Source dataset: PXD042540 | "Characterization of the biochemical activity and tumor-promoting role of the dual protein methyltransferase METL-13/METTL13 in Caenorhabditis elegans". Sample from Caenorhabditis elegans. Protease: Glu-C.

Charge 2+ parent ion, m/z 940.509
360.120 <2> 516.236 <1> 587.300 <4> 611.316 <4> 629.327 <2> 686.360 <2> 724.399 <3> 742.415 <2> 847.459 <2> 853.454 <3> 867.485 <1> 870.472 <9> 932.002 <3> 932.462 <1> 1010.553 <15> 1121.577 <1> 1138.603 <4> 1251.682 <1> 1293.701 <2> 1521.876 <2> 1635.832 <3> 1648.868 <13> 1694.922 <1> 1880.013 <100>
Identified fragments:
m/z 587.30: y5
m/z 686.36: y6 +V
m/z 1010.55: y9 +PLN
m/z 1138.60: y10 +Q
m/z 1251.68: y11 +L
m/z 847.46: y15^2+
m/z 516.24: b5
m/z 629.33: b6 +L
m/z 742.42: b7 +L
m/z 870.47: b8 +Q
m/z 1293.70: b12
m/z 1121.58: y10-NH3
m/z 611.32: b6-H2O
m/z 724.40: b7-H2O
m/z 853.45: b8-NH3
m/z 932.00: precursor-NH3^2+
m/z 1880.01: precursor
Candidate sequences:
- SVNQSLLQPLNVKVDPE (0.90)
Elemental formula: C82H138N22O28
Calculated mass: 1879.0051 Da
Matched intensity: 87%
Bonds covered: 7 of 16
Protein: Keratin, type II cytoskeletal 2 epidermal (KRT2, P35908)
Organism: Homo sapiens
Residues the ladder does not order: S1-V2, N3-S5, P9-N11, K13-E17